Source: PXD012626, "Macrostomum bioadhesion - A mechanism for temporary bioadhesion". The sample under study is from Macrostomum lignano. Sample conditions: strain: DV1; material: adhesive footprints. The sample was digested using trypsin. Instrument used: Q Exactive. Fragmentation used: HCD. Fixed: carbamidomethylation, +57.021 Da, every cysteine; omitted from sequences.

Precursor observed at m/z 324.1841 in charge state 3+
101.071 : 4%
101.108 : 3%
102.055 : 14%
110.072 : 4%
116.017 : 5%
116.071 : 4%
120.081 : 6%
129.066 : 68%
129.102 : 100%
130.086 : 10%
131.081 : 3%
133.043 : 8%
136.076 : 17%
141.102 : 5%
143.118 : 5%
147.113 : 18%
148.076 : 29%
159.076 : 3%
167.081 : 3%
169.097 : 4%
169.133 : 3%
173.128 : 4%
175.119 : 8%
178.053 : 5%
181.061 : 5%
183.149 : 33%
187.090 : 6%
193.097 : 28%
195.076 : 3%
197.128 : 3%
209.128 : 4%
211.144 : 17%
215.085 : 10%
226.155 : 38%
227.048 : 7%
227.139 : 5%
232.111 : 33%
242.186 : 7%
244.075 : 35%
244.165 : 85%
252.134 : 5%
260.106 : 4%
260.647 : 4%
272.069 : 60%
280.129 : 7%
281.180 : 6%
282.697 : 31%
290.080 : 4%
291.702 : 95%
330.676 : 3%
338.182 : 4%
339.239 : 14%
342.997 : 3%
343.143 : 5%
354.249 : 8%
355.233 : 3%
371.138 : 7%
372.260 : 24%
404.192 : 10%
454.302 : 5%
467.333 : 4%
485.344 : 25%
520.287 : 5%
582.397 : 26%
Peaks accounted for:
| m/z | ion |
|---|---|
| 147.113 | y1 +K |
| 244.165 | y2 +P |
| 372.260 | y3 +K |
| 485.344 | y4 +L |
| 582.397 | y5 +P |
| 291.702 | y5++ |
| 290.080 | b2 +EC |
| 129.102 | y1-H2O |
| 130.086 | y1-NH3 |
| 226.155 | y2-H2O |
| 227.139 | y2-NH3 |
| 354.249 | y3-H2O |
| 355.233 | y3-NH3 |
| 467.333 | y4-H2O |
| 272.069 | b2-H2O |
| 371.138 | b3-H2O |
| 102.055 | a1 |
| 339.239 | internal PLK |
| 101.108 | immonium K |
| 133.043 | immonium C(cam) |
Hits:
1. ECVPLKPK 99%
Modifications: only the fixed ones
Formula: C43H75N11O12S
Theoretical neutral mass: 969.5317 Da
Neutral mass: 969.530 Da